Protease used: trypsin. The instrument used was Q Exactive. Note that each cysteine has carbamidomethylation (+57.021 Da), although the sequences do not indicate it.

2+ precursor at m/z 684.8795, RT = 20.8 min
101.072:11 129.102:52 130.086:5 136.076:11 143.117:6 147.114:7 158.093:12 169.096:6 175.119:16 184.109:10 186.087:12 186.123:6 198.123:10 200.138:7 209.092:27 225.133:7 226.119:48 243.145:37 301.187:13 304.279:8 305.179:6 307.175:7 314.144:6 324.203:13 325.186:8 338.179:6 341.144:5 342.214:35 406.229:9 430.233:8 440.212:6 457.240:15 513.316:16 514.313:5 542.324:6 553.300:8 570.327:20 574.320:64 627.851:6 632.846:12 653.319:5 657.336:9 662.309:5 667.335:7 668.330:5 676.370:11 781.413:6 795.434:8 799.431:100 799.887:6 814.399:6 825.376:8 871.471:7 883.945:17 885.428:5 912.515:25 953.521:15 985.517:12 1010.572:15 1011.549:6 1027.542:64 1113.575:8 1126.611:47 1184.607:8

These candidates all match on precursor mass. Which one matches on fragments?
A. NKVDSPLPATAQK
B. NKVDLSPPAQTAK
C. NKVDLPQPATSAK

The answer is NKVDLPQPATSAK, option C. Matching the b and y ions to the spectrum gives 8 for A, 10 for B and 14 for C.

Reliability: 0.99
Annotated peaks:
101.072 → imm Q
129.102 → y1-H2O
130.086 → y1-NH3
147.114 → y1
169.096 → internal PA
200.138 → y2-H2O
225.133 → b2-H2O
226.119 → b2-NH3
243.145 → b2
305.179 → y3
324.203 → b3-H2O
325.186 → b3-NH3
342.214 → b3
406.229 → y4
440.212 → b4-NH3
457.240 → b4
553.300 → b5-NH3
570.327 → b5
574.320 → y6
627.851 → y12++
676.370 → parent-NH3++
781.413 → y8-H2O
795.434 → b7
799.431 → y8
912.515 → y9
1027.542 → y10
1126.611 → y11